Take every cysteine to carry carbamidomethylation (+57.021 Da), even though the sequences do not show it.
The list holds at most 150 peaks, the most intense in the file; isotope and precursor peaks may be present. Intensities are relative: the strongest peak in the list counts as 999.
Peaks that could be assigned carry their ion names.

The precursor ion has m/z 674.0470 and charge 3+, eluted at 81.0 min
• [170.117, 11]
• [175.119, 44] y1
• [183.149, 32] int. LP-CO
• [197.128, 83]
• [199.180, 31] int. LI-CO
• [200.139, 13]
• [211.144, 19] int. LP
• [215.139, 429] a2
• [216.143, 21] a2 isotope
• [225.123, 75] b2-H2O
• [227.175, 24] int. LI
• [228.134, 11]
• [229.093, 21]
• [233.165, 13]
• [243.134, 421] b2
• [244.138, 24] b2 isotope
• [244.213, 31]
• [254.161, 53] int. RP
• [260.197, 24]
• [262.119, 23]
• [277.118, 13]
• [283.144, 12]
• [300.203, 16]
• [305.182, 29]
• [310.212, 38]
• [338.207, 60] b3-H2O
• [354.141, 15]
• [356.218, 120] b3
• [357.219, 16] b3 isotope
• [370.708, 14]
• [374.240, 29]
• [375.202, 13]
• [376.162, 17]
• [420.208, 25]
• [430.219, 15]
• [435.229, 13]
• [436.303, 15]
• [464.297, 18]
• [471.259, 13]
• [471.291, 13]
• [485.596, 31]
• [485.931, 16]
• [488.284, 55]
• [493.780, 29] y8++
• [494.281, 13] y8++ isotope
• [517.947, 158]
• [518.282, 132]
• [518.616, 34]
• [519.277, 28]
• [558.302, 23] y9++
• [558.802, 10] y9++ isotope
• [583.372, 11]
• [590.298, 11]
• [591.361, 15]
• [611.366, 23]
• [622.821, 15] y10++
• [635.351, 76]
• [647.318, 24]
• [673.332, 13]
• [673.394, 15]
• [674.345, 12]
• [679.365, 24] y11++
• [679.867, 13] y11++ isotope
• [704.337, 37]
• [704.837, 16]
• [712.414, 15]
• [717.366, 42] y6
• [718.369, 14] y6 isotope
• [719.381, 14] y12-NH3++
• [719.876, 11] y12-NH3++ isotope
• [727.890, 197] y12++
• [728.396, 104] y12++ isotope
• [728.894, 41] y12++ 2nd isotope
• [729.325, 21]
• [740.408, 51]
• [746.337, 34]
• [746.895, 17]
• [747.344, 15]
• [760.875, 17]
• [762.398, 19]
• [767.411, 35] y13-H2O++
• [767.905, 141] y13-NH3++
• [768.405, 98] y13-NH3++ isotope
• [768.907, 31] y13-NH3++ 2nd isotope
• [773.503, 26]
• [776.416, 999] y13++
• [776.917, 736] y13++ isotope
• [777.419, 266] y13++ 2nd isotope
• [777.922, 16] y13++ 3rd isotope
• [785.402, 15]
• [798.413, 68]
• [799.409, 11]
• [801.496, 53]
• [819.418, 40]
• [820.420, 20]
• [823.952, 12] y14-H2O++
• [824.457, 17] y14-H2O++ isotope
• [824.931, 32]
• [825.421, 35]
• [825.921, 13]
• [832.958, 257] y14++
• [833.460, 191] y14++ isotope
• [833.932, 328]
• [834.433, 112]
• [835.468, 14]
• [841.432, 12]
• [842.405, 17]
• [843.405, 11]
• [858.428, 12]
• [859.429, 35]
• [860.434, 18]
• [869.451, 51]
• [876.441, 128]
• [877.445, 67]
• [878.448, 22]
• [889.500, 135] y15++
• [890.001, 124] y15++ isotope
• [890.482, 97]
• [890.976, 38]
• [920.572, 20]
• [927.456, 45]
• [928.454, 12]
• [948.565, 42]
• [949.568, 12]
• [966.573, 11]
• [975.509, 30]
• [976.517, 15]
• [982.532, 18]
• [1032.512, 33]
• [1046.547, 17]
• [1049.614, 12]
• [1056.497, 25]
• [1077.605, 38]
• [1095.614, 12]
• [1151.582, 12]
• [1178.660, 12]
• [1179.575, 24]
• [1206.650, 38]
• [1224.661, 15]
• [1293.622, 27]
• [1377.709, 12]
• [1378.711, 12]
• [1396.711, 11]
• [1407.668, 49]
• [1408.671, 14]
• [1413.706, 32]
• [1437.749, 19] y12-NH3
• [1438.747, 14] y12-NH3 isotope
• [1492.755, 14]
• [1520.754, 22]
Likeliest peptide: ELILPPLEELRPFPSNR [99%]
Modifications: none | Formula: C93H150N24O26 | Calculated mass: 2019.1153 Da | Precursor mass error: +1.9 ppm | Matched intensity: 60% | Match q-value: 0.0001 | Protein match: Ribosome biogenesis protein BOP1 homolog (EHI_163740, C4M3V4) | Location: 252-268 | Taxon: Entamoeba histolytica | Order not fixed by the main ion series: E1-L2, L10-R11, P12-N16
Another precursor seems to contribute: ELIPRPLFEEYFNNIK/3 at m/z 674.70, with y2 (260.197); y3 (374.240); y4 (488.284); y5 (635.351); y6 (798.413); y7 (927.456); b8 (966.573); y8 (1056.497); b9 (1095.614); b10 (1224.661); y11 (1413.706)

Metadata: The sample is from Entamoeba histolytica HM-1:IMSS. Experimental condition: strain: HM-1:IMSS; material: trophozoites; genotype: empty vector (pEhEx-HA mock); treatment: DSP crosslinking; medium: BIS medium; extract: anti-HA co-immunoprecipitation eluate. Cleaved with trypsin. MS used: Orbitrap Fusion Lumos.